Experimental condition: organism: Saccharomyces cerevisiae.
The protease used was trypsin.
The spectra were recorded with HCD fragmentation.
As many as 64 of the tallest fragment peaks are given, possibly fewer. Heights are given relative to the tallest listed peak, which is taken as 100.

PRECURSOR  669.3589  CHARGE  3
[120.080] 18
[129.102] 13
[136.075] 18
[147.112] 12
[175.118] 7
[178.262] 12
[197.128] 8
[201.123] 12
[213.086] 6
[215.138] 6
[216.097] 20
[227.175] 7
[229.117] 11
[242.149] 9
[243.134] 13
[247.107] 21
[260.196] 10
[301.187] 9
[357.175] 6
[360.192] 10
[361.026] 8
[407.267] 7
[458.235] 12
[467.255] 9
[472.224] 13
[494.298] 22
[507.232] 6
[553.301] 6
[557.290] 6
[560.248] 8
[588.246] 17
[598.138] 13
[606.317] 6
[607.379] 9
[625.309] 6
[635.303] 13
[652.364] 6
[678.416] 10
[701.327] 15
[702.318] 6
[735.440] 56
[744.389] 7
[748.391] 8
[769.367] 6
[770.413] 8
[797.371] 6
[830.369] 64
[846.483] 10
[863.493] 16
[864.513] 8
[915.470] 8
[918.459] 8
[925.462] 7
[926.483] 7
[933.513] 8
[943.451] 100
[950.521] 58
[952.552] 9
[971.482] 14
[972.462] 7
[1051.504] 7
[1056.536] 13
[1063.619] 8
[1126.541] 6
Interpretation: SYEHAIELISQGALSFLK
Conf.: very high
Modifications: none
Chemical formula: C92H144N22O28
Theoretical neutral mass: 2005.0520 Da
Bonds covered: 13 of 17
Precursor neutral mass: 2005.055 Da
Order taken from the database: S1-A5
Fragment matches: 147.112 = y1, 260.196 = y2, 407.267 = y3, 494.298 = y4, 607.379 = y5, 678.416 = y6, 735.440 = y7, 863.493 = y8, 950.521 = y9, 1063.619 = y10, 588.246 = b5, 701.327 = b6, 830.369 = b7, 943.451 = b8, 472.224 = b8 2+, 1056.536 = b9, 129.102 = y1-H2O, 846.483 = y8-NH3, 933.513 = y9-NH3, 467.255 = y9-NH3 2+, 560.248 = a5, 201.123 = int. IS, 215.138 = int. IE-CO, 216.097 = int. SQ, 227.175 = int. LI, 242.149 = int. GAL, 243.134 = int. IE, 120.080 = F immonium, 136.075 = Y immonium